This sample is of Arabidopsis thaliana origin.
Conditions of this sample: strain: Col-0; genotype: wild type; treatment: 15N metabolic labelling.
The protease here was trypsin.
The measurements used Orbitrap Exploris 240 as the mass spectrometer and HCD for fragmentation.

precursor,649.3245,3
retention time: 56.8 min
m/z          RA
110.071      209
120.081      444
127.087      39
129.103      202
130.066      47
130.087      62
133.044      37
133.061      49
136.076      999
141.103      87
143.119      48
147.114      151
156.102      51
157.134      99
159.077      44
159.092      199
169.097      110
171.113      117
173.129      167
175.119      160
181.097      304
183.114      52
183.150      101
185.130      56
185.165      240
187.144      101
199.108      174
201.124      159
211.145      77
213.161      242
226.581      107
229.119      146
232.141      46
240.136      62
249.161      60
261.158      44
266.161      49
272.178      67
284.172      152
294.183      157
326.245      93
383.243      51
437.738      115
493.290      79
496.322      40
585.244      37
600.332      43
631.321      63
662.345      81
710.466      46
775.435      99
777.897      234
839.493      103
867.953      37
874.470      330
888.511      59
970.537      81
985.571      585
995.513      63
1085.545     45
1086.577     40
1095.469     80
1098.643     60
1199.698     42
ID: LDYPAAC(cam)NAMETLLVHK
Certainty: firm
Alternative assignments: none
PTMs: carbamidomethylation on C7
Molecular formula: C85H136N22O26S2
Theoretical neutral mass: 1944.9438 Da
Cleavages seen: 10 of 16
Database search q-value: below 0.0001
Precursor neutral mass: 1944.952 Da
Residues the ladder does not order: L1-D2, P4-A6, C7-A9, T12-L13
Peak labels: 110.07 = immonium H, 129.10 = y1-H2O, 130.09 = y1-NH3, 133.04 = immonium C(cam), 136.08 = immonium Y, 147.11 = y1, 201.12 = a2, 229.12 = b2, 240.14 = internal PAA, 266.16 = y2-H2O, 284.17 = y2, 326.25 = internal LLV, 383.24 = y3, 496.32 = y4, 585.24 = internal PAAC(cam)NA, 631.32 = b6, 710.47 = y6, 777.90 = y14^2, 839.49 = y7, 970.54 = y8